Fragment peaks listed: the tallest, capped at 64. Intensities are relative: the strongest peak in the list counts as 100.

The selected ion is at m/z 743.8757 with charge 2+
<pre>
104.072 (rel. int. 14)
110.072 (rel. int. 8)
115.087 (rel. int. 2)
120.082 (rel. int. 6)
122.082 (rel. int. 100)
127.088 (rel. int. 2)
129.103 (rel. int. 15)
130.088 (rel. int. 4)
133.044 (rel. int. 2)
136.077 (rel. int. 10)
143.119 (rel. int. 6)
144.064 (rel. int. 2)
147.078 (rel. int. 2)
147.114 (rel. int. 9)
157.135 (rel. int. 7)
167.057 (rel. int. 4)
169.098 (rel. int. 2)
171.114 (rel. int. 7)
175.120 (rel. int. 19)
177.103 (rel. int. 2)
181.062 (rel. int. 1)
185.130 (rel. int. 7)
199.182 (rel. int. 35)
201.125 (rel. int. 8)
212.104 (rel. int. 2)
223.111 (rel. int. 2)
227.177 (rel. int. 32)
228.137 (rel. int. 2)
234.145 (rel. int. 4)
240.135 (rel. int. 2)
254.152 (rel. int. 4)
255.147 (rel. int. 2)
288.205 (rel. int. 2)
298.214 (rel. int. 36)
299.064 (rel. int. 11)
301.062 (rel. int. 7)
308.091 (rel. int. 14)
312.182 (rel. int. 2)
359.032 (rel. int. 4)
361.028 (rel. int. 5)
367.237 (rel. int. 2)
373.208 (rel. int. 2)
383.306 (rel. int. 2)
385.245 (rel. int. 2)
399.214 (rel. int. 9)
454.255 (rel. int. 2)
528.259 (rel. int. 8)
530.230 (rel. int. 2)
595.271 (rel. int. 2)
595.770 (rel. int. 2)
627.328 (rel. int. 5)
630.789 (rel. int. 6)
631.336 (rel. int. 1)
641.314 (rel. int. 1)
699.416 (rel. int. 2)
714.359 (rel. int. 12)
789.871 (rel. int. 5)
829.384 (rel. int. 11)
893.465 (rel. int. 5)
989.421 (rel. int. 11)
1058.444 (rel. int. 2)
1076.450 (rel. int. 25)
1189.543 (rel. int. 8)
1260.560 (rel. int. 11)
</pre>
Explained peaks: 110.072: imm. H, 133.044: imm. C(cam), 157.135: internal IA-CO, 175.120: y_1, 185.130: internal IA, 199.182: a_2, 201.125: internal LS, 227.177: b_2, 298.214: b_3, 312.182: y_2, 385.245: internal IALS, 399.214: y_3, 528.259: y_4, 595.271: y_10(2+), 595.770: y_10(2+) iso1, 627.328: y_5, 630.789: y_11(2+), 714.359: y_6, 829.384: y_7, 989.421: y_8, 1058.444: y_9-H2O, 1076.450: y_9, 1189.543: y_10, 1260.560: y_11
Best match: LIALSC(cam)DSVESHR, very strong, 99%
PTMs: carbamidomethylation on C6
Elemental formula: C61H103N19O22S
Calculated monoisotopic mass: 1485.7246 Da
Mass error: +8.2 ppm
Matched intensity: 50%
Measured neutral mass: 1485.737 Da
Residues whose order the peaks leave open: none

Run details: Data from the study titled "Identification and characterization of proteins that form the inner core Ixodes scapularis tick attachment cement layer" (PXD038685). Organisms in this study: Ixodes scapularis and Oryctolagus cuniculus. Conditions of this sample: extract: urea protein extract, trypsin digest. Enzymatic digestion was performed using trypsin. The mass spectrometer used for acquisition was Q Exactive HF.